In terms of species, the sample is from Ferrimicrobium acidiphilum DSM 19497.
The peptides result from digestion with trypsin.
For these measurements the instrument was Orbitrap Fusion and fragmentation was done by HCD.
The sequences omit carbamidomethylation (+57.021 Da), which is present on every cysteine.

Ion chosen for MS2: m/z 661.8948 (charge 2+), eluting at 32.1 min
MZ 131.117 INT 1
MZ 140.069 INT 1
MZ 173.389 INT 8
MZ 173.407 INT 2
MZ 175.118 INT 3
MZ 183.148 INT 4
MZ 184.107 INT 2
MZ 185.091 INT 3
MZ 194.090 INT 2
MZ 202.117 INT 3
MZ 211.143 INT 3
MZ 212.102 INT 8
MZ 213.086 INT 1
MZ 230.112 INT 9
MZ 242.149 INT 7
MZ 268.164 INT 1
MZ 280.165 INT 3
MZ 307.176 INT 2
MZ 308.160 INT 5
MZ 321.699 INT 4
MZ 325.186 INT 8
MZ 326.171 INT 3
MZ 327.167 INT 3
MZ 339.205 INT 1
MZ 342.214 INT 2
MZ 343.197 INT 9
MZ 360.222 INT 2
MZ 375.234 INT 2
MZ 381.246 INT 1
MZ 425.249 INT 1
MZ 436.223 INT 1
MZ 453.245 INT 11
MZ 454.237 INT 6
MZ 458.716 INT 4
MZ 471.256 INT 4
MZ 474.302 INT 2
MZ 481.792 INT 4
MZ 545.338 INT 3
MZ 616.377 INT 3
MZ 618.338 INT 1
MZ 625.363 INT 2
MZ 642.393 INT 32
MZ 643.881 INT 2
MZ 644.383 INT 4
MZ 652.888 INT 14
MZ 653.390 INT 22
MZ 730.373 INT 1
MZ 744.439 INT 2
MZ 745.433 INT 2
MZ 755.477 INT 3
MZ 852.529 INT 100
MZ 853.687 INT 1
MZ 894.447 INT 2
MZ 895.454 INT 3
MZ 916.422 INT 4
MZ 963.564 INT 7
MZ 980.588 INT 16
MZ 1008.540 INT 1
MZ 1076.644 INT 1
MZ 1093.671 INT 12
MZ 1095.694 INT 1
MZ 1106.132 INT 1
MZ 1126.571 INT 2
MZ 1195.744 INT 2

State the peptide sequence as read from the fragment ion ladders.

The neutral mass is 1321.775 Da for the 2+ precursor at m/z 661.8948.

For the y series, read from the C-terminus and start from water plus a proton (19.018):
y1 175.118: +156.100 = R
y3 375.234: +200.116 = tentatively L/I + S, or T + V, order unknown
y4 474.302: +99.068 = V
y5 545.338: +71.036 = A
y6 642.393: +97.055 = P
y7 755.477: +113.084 = L/I
y8 852.529: +97.052 = P
y9 980.588: +128.059 = Q
y10 1093.671: +113.083 = L/I
Last y ion to MH+: 229.11 = tentatively Q + T, order unknown

b ladder, read from the N-terminal end, beginning with a proton (1.007):
b2 230.112: +229.105 = tentatively Q + T, order unknown
b3 343.197: +113.085 = L/I
b4 471.256: +128.059 = Q

These steps get as far as {229.105}LQPLPAV{200.116}R, leaving the gaps open. L stands for leucine or isoleucine, which have the same mass.

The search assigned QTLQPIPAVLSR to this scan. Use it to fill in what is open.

The gap of 229.105 is QT, calculated 229.106.
The gap of 200.116 is LS, calculated 200.116.
The whole peptide comes to 1321.772 Da, against 1321.775 measured.

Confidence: 0.99
Assigned peaks: 852.53 [y8], 642.39 [y6], 653.39 [precursor-H2O++ iso1], 980.59 [y9], 652.89 [precursor-H2O++], 1093.67 [y10], 453.25 [b4-H2O], 343.20 [b3], 230.11 [b2], 325.19 [b3-H2O], 212.10 [b2-H2O], 242.15 [int. LQ], 963.56 [y9-NH3], 481.79 [y9-H2O++], 471.26 [b4], 183.15 [int. PI-CO], 321.70 [y6++], 326.17 [b3-NH3], 211.14 [int. PI], 545.34 [y5], 755.48 [y7], 202.12 [a2], 175.12 [y1], 375.23 [y3], 625.36 [y6-NH3], 474.30 [y4], 1076.64 [y10-NH3], 268.16 [int. PAV], 213.09 [b2-NH3], 381.25 [int. IPAV]